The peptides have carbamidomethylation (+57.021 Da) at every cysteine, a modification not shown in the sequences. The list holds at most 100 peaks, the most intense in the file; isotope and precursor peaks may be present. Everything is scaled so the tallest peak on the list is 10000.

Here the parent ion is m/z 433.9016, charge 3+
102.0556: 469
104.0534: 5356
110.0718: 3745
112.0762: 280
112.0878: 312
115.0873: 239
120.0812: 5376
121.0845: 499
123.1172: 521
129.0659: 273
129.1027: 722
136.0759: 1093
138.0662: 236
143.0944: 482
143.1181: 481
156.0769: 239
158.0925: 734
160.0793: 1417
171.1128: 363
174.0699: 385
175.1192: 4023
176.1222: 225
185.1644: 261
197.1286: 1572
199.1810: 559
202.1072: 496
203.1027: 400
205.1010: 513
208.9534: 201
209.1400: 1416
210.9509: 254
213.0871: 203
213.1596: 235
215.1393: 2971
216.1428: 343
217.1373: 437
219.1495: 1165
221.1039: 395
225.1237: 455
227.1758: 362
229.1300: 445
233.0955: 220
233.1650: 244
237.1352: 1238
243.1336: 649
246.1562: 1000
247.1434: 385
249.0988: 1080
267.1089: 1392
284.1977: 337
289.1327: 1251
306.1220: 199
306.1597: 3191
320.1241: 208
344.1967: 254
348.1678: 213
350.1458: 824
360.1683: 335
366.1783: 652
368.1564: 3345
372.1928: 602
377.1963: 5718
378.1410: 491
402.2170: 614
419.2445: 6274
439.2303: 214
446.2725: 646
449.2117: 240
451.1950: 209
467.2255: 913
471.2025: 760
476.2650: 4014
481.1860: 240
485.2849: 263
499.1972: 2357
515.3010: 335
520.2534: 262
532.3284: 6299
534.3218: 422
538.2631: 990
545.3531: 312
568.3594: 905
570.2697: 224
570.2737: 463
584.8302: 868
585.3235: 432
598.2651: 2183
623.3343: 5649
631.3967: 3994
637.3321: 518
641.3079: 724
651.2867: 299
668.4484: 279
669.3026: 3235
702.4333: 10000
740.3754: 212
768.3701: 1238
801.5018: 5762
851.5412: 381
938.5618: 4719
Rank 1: MTEHVAVLLMR
Confidence: near certain
Chemical formula: C56H98N16O15S2
Monoisotopic mass: 1298.6839 Da
Precursor mass error: -0.7 ppm
Intensity explained: 64%
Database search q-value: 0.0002
Taxon: Trypanosoma brucei
Observed mass: 1298.683 Da
Residues the ladder does not order: none
Explained peaks: imm. E (102.0556), imm. M (104.0534), imm. H (110.0718), imm. R-NH3 (112.0878), int(VA-CO) (143.1181), y1-NH3 (158.0925), int(VA) (171.1128), y1 (175.1192), y1 isotope (176.1222), int(VL-CO) (185.1644), int(LL-CO) (199.1810), a2 (205.1010), int(HV-CO) (209.1400), int(VL) (213.1596), int(LL) (227.1758), b2 (233.0955), int(HV) (237.1352), int(EH-H2O) (249.0988), int(EH) (267.1089), int(AVL) (284.1977), y2-NH3 (289.1327), y2 (306.1597), int(EHV-H2O) (348.1678), int(TEH-H2O) (350.1458), int(EHV) (366.1783), int(TEH) (368.1564), y3-NH3 (402.2170), y3 (419.2445), int(TEHV) (467.2255), a4 (471.2025), b4-H2O (481.1860), b4 (499.1972), y4-NH3 (515.3010), y4 (532.3284), a5 (570.2697), y10²⁺ (584.8302), b5 (598.2651), y5 (631.3967), a6 (641.3079), b6-H2O (651.2867), b6 (669.3026), y6 (702.4333), a7 (740.3754), b7 (768.3701), y7 (801.5018), y8 (938.5618)

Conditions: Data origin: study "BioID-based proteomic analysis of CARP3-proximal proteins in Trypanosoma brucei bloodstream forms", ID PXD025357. This one is from Trypanosoma brucei. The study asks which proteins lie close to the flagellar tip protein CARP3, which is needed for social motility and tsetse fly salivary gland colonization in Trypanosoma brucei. Sample conditions: material: cells; time: bloodstream form. Peptides were generated by digestion with trypsin. The instrument in this experiment was Q Exactive. Peaks come from MaxQuant's processed lists, in which most multiply charged fragments are given as 1+.